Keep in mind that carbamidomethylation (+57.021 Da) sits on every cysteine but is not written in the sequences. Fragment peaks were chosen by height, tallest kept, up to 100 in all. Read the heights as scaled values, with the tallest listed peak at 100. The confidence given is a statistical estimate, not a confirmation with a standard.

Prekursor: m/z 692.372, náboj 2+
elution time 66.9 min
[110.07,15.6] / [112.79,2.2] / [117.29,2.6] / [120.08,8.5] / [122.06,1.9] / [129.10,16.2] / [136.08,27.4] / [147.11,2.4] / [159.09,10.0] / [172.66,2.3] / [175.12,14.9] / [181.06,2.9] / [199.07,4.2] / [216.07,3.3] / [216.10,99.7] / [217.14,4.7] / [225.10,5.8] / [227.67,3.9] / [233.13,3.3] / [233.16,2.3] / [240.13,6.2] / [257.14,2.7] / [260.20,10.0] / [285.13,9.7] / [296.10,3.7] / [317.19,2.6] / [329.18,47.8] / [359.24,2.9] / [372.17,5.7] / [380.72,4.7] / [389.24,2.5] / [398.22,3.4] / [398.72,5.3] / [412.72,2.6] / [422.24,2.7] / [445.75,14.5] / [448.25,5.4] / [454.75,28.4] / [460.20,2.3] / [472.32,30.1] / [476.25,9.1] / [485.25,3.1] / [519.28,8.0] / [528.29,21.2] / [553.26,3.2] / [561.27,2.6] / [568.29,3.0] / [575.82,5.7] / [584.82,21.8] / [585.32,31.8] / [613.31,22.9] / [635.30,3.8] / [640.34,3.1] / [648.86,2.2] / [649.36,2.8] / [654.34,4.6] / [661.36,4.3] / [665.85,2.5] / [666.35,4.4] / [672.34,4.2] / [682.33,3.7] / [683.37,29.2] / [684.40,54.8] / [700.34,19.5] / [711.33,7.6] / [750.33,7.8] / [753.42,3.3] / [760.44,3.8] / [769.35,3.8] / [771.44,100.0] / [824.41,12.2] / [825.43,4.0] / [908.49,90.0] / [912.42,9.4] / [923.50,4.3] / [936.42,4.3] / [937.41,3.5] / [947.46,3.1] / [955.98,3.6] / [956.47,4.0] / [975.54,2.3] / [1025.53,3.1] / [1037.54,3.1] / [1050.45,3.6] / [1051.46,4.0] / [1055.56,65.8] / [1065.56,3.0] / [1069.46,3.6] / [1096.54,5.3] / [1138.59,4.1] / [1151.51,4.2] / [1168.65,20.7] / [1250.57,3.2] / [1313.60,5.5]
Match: SQIFHSPDLAIR
Match probability: 99%
Mods: none | Formula: C62H98N18O18 | Share of listed intensity explained: 74% | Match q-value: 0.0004 | Source protein: Plasma protease C1 inhibitor (SERPING1, P05155) | Position in protein: 222-233 | Organism: Homo sapiens | Neutral mass: 1382.729 Da | Order not fixed by the main ion series: P7-D8
What each peak is: 110.07 imm H, 120.08 imm F, 175.12 y_1, 199.07 b_2-NH3, 216.10 b_2, 225.10 internal-HS, 257.14 internal-FH-CO, 285.13 internal-FH, 329.18 b_3, 359.24 y_3, 372.17 internal-FHS, 398.22 internal-IFH, 445.75 y_8-H2O²⁺, 448.25 a_4, 454.75 y_8²⁺, 472.32 y_4, 476.25 b_4, 485.25 internal-IFHS, 519.28 y_9-H2O²⁺, 528.29 y_9²⁺, 575.82 y_10-H2O²⁺, 584.82 y_10²⁺, 613.31 b_5, 640.34 y_11-NH3²⁺, 648.86 y_11²⁺, 649.36 y_11²⁺ 13C, 672.34 a_6, 682.33 b_6-H2O, 683.37 prec-H2O²⁺, 684.40 y_6, 700.34 b_6, 753.42 y_7-H2O, 771.44 y_7, 908.49 y_8, 912.42 b_8, 1055.56 y_9, 1096.54 b_10, 1168.65 y_10

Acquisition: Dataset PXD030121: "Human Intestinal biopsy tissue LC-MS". Source organism: Homo sapiens. Sample conditions: material: colon biopsy tissue; clinical group: severe ulcerative colitis; treatment: none (no infliximab history). Enzyme used for proteolysis: trypsin. Instrument: Orbitrap Exploris 480 (fragmentation by HCD).